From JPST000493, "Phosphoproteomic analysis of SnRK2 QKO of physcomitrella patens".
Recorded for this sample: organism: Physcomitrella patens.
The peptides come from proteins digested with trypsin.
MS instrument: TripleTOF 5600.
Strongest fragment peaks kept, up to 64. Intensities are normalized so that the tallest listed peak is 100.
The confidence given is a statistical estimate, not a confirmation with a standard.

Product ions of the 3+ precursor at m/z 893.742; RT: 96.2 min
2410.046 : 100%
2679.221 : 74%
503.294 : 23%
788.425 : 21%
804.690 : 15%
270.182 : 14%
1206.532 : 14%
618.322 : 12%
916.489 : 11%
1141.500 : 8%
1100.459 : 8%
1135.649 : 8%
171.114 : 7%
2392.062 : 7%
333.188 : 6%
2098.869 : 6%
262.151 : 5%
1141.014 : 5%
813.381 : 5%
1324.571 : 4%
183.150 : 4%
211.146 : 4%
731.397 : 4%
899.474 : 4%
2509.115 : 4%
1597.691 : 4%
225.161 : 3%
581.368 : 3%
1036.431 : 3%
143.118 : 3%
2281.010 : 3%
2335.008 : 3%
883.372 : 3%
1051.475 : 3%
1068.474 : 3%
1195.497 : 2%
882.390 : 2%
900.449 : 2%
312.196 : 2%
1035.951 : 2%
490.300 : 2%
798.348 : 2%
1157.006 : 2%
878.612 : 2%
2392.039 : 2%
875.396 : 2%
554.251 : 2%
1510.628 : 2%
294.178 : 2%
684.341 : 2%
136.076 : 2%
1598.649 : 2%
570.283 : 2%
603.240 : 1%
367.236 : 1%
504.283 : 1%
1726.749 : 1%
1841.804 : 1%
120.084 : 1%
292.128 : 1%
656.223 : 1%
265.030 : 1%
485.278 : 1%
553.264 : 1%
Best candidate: GLVPLTGSNNESWC(+305.07)QGLDGLASR 0.90
Modifications: glutathionylation on C14
Matched intensity: 73%
Cleavages seen: 16 of 22
Precursor neutral mass: 2678.204 Da
Residues whose order the peaks leave open: G1-L2, G7-N10, G19-L20, S22-R23
Labelled peaks: 2410.046 = y20, 2679.221 = parent, 503.294 = y5, 788.425 = y8, 270.182 = b3, 618.322 = y6, 916.489 = y9, 1100.459 = y18(2+), 171.114 = b2, 333.188 = y3, 2098.869 = y17, 262.151 = y2, 1324.571 = y10, 183.150 = internal PL-CO, 211.146 = internal PL, 731.397 = y7, 899.474 = y9-NH3, 2509.115 = y21, 1597.691 = y12, 581.368 = b6, 143.118 = a2, 1157.006 = y19(2+), 2392.039 = y20-H2O, 1510.628 = y11, 367.236 = b4, 1726.749 = y13, 485.278 = y5-H2O